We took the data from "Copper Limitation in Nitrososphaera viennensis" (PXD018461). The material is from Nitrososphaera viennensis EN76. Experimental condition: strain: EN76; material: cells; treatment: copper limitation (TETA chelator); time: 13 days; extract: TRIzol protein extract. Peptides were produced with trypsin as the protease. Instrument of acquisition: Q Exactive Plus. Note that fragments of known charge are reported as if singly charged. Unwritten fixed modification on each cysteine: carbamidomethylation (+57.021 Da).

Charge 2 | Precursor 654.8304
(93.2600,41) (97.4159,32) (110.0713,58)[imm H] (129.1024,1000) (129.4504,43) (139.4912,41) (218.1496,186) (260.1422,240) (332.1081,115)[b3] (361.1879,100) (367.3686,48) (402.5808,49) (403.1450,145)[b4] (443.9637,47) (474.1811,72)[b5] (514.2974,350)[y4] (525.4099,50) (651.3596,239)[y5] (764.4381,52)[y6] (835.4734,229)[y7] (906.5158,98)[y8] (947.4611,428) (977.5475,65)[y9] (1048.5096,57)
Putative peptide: [Acetyl]-SSDAAALHPIER
Estimated confidence: very strong, 99%
Mods: acetylation on the N-terminus; Theoretical neutral mass: 1307.6470 Da; Explained intensity: 38%; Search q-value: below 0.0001; From protein: phenylalanine--tRNA ligase (pheS, A0A060HBR9); Precursor neutral mass: 1307.646 Da; Order not fixed by the main ion series: S1-D3, P9-R12